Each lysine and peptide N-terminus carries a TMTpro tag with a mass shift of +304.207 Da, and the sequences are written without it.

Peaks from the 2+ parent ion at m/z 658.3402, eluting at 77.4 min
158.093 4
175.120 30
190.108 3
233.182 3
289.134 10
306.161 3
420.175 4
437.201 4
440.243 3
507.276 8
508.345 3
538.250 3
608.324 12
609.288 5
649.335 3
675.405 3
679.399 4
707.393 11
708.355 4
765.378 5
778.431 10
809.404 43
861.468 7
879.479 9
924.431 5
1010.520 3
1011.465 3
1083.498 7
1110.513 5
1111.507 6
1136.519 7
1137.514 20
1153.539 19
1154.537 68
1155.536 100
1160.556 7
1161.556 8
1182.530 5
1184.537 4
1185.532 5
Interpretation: SDTVATMMR 0.99
Modifications: only the fixed ones; Elemental formula: C47[13C]7H95N13[15N]2O18S2; Share of listed intensity explained: 39%; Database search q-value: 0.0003; Source protein: SH3 and multiple ankyrin repeat domains protein 2 (Shank2, Q80Z38); Residues: 564-572; Organism: Mus musculus; Measured neutral mass: 1314.666 Da
Ions assigned: y1-NH3 (158.093); y1 (175.120); y2-NH3 (289.134); y2 (306.161); y3-NH3 (420.175); y3 (437.201); b2 (507.276); y4 (538.250); b3 (608.324); y5 (609.288); precursor-H2O(2+) (649.335); a4 (679.399); b4 (707.393); y6 (708.355); b5 (778.431); y7 (809.404); b6-H2O (861.468); b6 (879.479); y8 (924.431); b7 (1010.520)

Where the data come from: The sample under study is from Mus musculus. Hippocampal tissue fractions run on short gels, in-gel trypsin digestion, TMT18-plex labelling, pooled, basic pH RP fractionation, nano C18 90 min gradient LC-MS/MS on Orbitrap Exploris 480, data-dependent HCD. Recorded for this sample: run type: fraction series; material: hippocampus; fraction: 40. Proteolysis was carried out with trypsin. Data were collected with HCD fragmentation on Orbitrap Exploris 480.